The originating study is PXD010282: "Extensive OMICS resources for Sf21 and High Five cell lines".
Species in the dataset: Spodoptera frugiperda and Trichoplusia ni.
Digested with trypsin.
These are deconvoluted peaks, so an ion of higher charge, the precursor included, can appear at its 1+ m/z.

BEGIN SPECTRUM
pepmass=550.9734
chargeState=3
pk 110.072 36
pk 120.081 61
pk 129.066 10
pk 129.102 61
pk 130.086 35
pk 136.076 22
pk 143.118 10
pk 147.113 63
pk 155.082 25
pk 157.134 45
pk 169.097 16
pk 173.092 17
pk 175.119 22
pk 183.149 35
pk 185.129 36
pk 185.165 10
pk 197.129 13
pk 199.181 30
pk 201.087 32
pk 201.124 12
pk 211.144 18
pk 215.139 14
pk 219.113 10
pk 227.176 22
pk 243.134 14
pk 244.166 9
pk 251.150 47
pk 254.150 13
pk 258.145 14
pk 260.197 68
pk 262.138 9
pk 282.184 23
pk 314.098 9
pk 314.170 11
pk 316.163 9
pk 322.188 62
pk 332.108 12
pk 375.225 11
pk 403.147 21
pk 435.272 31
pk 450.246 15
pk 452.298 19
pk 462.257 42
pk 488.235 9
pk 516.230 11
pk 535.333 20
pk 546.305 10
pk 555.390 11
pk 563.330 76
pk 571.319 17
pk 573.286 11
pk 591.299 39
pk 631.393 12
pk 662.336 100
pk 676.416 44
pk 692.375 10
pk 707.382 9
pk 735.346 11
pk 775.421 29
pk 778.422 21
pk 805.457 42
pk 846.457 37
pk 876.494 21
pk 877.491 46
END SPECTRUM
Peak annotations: 147.11 -> y1 +K | 260.20 -> y2 +L | 375.23 -> y3 +D | 462.26 -> y4 +S | 591.30 -> y5 +E | 662.34 -> y6 +A | 775.42 -> y7 +L | 846.46 -> y8 +A | 251.15 -> b2 +LH | 322.19 -> b3 +A | 435.27 -> b4 +L | 563.33 -> b5 +Q | 676.42 -> b6 +L | 805.46 -> b7 +E | 876.49 -> b8 +A | 129.10 -> y1-H2O | 130.09 -> y1-NH3 | 573.29 -> y5-H2O | 692.38 -> y13-NH3²⁺ | 546.31 -> b5-NH3 | 535.33 -> a5 | 157.13 -> int(AL-CO) | 173.09 -> int(EA-CO) | 185.13 -> int(AL) | 201.09 -> int(EA) | 215.14 -> int(LE-CO) | 243.13 -> int(LE) | 314.10 -> int(ESD-H2O) | 314.17 -> int(LEA) | 332.11 -> int(ESD) | 403.15 -> int(AESD) | 450.25 -> int(HALQ) | 110.07 -> imm H
Candidate sequences: {"LHALQLEALAESDLK": "firm, 99%"}
Mods: none
Precursor mass error: -0.3 ppm
Share of listed intensity explained: 67%
Precursor neutral mass: 1649.898 Da
Order taken from the database: L1-H2